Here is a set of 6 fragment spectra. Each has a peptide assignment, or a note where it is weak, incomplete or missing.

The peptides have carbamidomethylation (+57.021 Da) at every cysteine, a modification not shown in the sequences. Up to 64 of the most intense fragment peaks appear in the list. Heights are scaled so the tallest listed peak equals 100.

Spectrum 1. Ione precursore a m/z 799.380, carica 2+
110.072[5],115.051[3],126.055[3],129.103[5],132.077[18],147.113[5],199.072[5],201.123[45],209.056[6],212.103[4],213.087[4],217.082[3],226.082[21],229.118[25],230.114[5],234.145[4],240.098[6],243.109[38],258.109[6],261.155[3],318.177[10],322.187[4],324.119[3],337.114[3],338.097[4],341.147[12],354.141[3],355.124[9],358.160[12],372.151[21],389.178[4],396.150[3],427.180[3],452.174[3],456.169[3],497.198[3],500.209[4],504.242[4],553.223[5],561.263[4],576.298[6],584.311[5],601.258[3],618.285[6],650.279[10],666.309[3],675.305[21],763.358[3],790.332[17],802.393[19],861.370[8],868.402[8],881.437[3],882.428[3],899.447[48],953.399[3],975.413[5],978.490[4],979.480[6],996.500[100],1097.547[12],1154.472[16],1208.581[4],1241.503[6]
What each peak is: 147.113 = y1 +K | 234.145 = y2 +S | 576.298 = y5 +NDL | 802.393 = y7 +PE | 899.447 = y8 +P | 996.500 = y9 +P | 1097.547 = y10 +T | 243.109 = b2 +NQ | 372.151 = b3 +E | 500.209 = b4 +Q | 601.258 = b5 +T | 129.103 = y1-H2O | 881.437 = y8-H2O | 882.428 = y8-NH3 | 978.490 = y9-H2O | 979.480 = y9-NH3 | 1208.581 = y11-NH3 | 226.082 = b2-NH3 | 354.141 = b3-H2O | 355.124 = b3-NH3 | 201.123 = internal LS | 212.103 = internal QT-H2O | 229.118 = internal DL | 230.114 = internal QT | 240.098 = internal QE-H2O | 258.109 = internal QE | 341.147 = internal PEN | 456.169 = internal PEND | 553.223 = internal PPEND | 650.279 = internal PPPEND | 666.309 = internal PPENDL
Shortlist: {"NQEQTPPPENDLSK picked at isotope +1": "99%"}
Bond coverage: 9 of 13; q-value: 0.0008; From protein: Bromodomain-containing protein 7 isoform X1 (LOC118277786, A0A9R0DX80); Residues: 409-422; Organism: Spodoptera frugiperda; Stretches of unproven order: N1-Q2, P8-E9, N10-L12

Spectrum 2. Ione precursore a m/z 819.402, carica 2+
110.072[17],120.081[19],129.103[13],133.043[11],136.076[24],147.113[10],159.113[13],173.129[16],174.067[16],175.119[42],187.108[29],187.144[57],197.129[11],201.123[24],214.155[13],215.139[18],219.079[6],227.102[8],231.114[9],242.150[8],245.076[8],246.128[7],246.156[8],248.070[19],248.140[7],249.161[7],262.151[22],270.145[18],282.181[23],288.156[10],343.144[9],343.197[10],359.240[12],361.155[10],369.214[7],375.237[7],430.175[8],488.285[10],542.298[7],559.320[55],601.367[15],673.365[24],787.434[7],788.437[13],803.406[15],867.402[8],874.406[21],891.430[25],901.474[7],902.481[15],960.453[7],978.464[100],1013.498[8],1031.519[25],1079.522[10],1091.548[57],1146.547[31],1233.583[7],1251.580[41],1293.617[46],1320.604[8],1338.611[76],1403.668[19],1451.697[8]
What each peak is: 175.119 = y1 +R | 246.156 = y2 +A | 359.240 = y3 +I | 488.285 = y4 +E | 601.367 = y5 +L | 787.434 = y7 +GE | 215.139 = b2 +TL | 343.197 = b3 +Q | 1013.498 = y9-H2O | 197.129 = b2-H2O | 187.144 = a2 | 120.081 = imm(F) | 788.437 = y7 13C
Shortlist: {"TLQFDEN[Deamidated]GELEIAR picked at isotope +2": "90%"}
Bond coverage: 8 of 13; Stretches of unproven order: T1-L2, F4-N7, G8-E9

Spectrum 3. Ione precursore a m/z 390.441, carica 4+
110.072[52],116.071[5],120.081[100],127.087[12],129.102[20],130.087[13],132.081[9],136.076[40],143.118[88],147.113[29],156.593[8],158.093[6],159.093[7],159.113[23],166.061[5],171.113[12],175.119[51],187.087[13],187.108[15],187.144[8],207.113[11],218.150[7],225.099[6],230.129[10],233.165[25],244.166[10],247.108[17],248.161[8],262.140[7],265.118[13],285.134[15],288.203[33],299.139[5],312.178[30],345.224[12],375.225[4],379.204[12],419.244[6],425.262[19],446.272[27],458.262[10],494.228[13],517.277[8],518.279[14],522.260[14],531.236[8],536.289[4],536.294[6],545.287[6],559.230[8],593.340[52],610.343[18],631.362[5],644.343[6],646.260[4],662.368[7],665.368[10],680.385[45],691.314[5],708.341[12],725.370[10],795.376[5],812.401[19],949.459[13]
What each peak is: 175.119 = y1 +R | 312.178 = y2 +H | 156.593 = y2^2 | 425.262 = y3 +I | 610.343 = y5 +GQ | 725.370 = y6 +N[Deamidated] | 812.401 = y7 +S | 949.459 = y8 +H | 171.113 = b2 +GL | 158.093 = y1-NH3 | 536.294 = y4-NH3 | 708.341 = y6-NH3 | 795.376 = y7-NH3 | 559.230 = b10-NH3^2 | 143.118 = a2 | 225.099 = internal HS | 285.134 = internal FH | 110.072 = imm(H) | 120.081 = imm(F) | 136.076 = imm(Y)
Shortlist: {"GLEYFHSN[Deamidated]GQIHR": "98%"}
Bond coverage: 8 of 12; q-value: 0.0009; Stretches of unproven order: G1-L2, E3-F5, G9-Q10

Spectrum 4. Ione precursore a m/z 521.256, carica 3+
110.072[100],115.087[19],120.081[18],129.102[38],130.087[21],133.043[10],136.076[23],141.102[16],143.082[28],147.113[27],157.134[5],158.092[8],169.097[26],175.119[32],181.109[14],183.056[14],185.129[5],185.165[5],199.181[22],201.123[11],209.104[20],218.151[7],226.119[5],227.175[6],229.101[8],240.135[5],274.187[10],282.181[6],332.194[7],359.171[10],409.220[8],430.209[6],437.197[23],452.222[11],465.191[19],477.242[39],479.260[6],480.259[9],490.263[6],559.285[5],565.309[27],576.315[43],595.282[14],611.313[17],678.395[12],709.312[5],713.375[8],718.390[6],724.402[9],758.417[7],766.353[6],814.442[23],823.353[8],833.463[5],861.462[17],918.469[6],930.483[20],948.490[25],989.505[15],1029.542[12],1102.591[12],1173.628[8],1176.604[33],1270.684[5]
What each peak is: 175.119 = y1 +R | 452.222 = y3 +NY | 565.309 = y4 +I | 678.395 = y5 +I | 209.104 = b2 +HA | 409.220 = b4 +SL | 480.259 = b5 +A | 595.282 = b6 +D | 158.092 = y1-NH3 | 181.109 = a2 | 110.072 = imm(H) | 133.043 = imm(C(cam)) | 136.076 = imm(Y)
Shortlist: {"HASLADCQIINYR picked at isotope +1": "95%"}
Bond coverage: 8 of 12; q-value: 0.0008; Stretches of unproven order: H1-A2, S3-L4, C7-Q8, N11-Y12

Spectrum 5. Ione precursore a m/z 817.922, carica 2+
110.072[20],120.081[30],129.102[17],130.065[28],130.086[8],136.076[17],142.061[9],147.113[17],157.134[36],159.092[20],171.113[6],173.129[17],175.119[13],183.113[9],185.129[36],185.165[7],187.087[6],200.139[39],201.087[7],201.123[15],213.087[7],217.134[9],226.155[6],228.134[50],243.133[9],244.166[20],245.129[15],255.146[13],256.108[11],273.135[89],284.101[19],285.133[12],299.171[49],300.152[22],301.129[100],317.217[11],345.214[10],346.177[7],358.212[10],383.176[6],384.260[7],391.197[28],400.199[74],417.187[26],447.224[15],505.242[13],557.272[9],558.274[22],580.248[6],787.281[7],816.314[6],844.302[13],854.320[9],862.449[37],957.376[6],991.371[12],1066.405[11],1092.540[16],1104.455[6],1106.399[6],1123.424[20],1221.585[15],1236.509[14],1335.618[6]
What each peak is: 147.113 = y1 +K | 244.166 = y2 +P | 345.214 = y3 +T | 505.242 = y4 +C | 862.449 = y7 +PFI | 1092.540 = y9 +ET | 1221.585 = y10 +E | 185.129 = b2 +AL | 299.171 = b3 +N | 129.102 = y1-H2O | 130.086 = y1-NH3 | 226.155 = y2-H2O | 157.134 = a2 | 346.177 = internal TPF | 358.212 = internal PFI | 120.081 = imm(F)
Shortlist: {"ALNIEETPFICTPK picked at isotope +2": "99%"}
Bond coverage: 9 of 13; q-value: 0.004; From protein: LOW QUALITY PROTEIN: protein ELYS (LOC118272375, A0A9R0F7Q0); Residues: 1136-1149; Organism: Spodoptera frugiperda; Stretches of unproven order: A1-L2, E6-T7, P8-I10

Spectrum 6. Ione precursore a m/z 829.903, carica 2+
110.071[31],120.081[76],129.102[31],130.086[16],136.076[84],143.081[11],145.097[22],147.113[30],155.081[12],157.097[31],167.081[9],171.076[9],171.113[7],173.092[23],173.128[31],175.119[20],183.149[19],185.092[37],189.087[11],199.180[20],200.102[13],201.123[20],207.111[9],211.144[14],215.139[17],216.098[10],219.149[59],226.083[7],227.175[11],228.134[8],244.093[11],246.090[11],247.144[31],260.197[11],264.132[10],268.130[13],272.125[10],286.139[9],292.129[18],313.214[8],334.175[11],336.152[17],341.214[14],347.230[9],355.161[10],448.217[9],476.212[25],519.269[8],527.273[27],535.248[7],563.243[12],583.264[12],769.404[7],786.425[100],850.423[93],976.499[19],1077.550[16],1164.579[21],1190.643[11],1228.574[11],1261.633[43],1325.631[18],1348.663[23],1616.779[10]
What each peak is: 175.119 = y1 +R | 583.264 = y4 +NFM[Oxidation] | 850.423 = y7 +PGI | 1228.574 = y10 +STW[Trp->Kynurenin] | 1325.631 = y11 +P | 247.144 = b2 +FV | 334.175 = b3 +S | 519.269 = y4-CH4SO | 786.425 = y7-CH4SO | 976.499 = y8-CH4SO | 1077.550 = y9-CH4SO | 1164.579 = y10-CH4SO | 1261.633 = y11-CH4SO | 1348.663 = y12-CH4SO | 219.149 = a2 | 268.130 = internal PST-H2O | 272.125 = internal SPS | 286.139 = internal PST | 476.212 = internal PSTW[Trp->Kynurenin] | 120.081 = imm(F)
Shortlist: {"FVSPSTW[Trp->Kynurenin]PGINFM[Oxidation]R": "35%", "anything else": "65%"}

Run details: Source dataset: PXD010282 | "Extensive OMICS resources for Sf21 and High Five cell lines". Species in the dataset: Spodoptera frugiperda and Trichoplusia ni. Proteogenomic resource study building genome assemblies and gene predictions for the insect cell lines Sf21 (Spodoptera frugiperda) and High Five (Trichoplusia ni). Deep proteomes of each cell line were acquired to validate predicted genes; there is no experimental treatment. Digestion protease: trypsin. Where isotope peaks gave a fragment's charge, it was converted to its singly charged m/z.